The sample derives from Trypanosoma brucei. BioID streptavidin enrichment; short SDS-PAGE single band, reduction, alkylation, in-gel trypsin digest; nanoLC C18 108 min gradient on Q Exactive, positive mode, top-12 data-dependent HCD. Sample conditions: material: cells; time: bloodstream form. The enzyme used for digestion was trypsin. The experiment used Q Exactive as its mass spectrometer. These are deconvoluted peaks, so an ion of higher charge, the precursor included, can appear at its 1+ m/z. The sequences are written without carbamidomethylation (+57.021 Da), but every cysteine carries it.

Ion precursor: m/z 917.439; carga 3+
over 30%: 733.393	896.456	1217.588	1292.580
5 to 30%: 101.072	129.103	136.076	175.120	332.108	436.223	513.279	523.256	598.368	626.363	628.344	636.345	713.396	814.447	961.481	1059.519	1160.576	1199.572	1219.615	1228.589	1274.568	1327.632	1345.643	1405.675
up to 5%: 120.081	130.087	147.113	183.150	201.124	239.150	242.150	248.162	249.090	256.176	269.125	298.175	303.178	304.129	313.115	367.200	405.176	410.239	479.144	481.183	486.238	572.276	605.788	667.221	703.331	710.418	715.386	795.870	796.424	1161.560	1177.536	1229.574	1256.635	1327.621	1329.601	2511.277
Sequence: VREQLSTM[+15.9949]TDDLQGTYYPLSGMTK, confident, 99%
Modifications: oxidation on M8 | Elemental formula: C117H188N30O42S2 | Calculated monoisotopic mass: 2749.2939 Da | Bond coverage: 18 of 23 | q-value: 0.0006 | Precursor neutral mass: 2749.295 Da | Order not fixed by the main ion series: V1-R2, E3-Q4, T9-D11, G21-M22
Peak identities: 147.113 y1; 248.162 y2; 436.223 y4; 523.256 y5; 636.345 y6; 733.393 y7; 367.200 y7^2+; 896.456 y8; 1059.519 y9; 1160.576 y10; 1217.588 y11; 1345.643 y12; 256.176 b2; 513.279 b4; 626.363 b5; 713.396 b6; 814.447 b7; 961.481 b8; 1292.580 b11; 1405.675 b12; 703.331 b12^2+; 795.870 b14^2+; 129.103 y1-H2O; 130.087 y1-NH3; 715.386 y7-H2O; 572.276 y10-NH3^2+; 1199.572 y11-H2O; 1327.632 y12-H2O; 239.150 b2-NH3; 120.081 b2-NH3^2+; 796.424 b7-H2O; 1228.589 b11-CH4SO; 1274.568 b11-H2O; 598.368 a5; 201.124 internal LS; 242.150 internal QL; 249.090 internal TM[+15.9949]; 298.175 internal PLS; 332.108 internal TDD; 479.144 internal M[+15.9949]TDD; 486.238 internal PLSGM; 101.072 imm. Q; 136.076 imm. Y